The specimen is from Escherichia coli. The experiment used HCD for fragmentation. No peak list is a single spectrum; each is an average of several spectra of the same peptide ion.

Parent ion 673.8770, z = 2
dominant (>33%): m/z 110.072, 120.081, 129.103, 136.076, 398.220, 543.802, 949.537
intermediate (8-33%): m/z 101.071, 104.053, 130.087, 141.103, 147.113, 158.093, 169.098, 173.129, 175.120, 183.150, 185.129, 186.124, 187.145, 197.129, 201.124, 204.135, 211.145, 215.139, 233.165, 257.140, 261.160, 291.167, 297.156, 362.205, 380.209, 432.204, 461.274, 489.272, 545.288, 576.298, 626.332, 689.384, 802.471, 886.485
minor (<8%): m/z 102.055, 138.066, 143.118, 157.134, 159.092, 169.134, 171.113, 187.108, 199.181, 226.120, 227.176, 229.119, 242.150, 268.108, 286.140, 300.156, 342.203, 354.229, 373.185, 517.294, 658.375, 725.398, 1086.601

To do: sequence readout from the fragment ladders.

For the precursor at m/z 673.8770 in charge state 2+, the neutral mass is 1345.739 Da.

y series, reading in from the C-terminus, initial value water plus a proton (19.018):
y1 147.113: +128.095 = K
y2 204.135: +57.022 = G
y3 291.167: +87.032 = S
y4 362.205: +71.038 = A
y5 461.274: +99.069 = V
y6 576.298: +115.024 = D
y7 689.384: +113.086 = L/I
y8 802.471: +113.087 = L/I
y9 949.537: +147.066 = F
y10 1086.601: +137.064 = H
Step from the final y ion to the whole peptide (MH+): 260.15 = possibly F + L/I

b series read N-terminus first; origin at a proton (1.007):
b2 261.160: +260.153 = possibly F + L/I
b3 398.220: +137.060 = H
b4 545.288: +147.068 = F
b5 658.375: +113.087 = L/I
b7 886.485: +228.110 = possibly D + L/I, or E + V, or M + P

That gives {260.153}HFLLDVASGK; these steps do not settle the rest. Read L as L or I.

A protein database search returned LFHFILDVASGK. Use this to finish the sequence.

260.153 = LF (calculated 260.152)
Its calculated mass is 1345.739 Da, and the precursor gives 1345.739.

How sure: 0.99
Fragment matches: 110.072 -> immonium H | 120.081 -> immonium F | 129.103 -> y1-H2O | 130.087 -> y1-NH3 | 143.118 -> int. VA-CO | 147.113 -> y1 | 171.113 -> int. VA | 186.124 -> y2-H2O | 187.108 -> y2-NH3 | 199.181 -> int. IL-CO | 201.124 -> int. LD-CO | 204.135 -> y2 | 227.176 -> int. IL | 229.119 -> int. LD | 233.165 -> a2 | 261.160 -> b2 | 286.140 -> int. DVA | 291.167 -> y3 | 342.203 -> int. ILD | 362.205 -> y4 | 380.209 -> b3-H2O | 398.220 -> b3 | 432.204 -> int. FHF | 461.274 -> y5 | 489.272 -> int. FILD | 517.294 -> a4 | 543.802 -> y10++ | 545.288 -> b4 | 576.298 -> y6 | 658.375 -> b5 | 689.384 -> y7 | 802.471 -> y8 | 886.485 -> b7 | 949.537 -> y9 | 1086.601 -> y10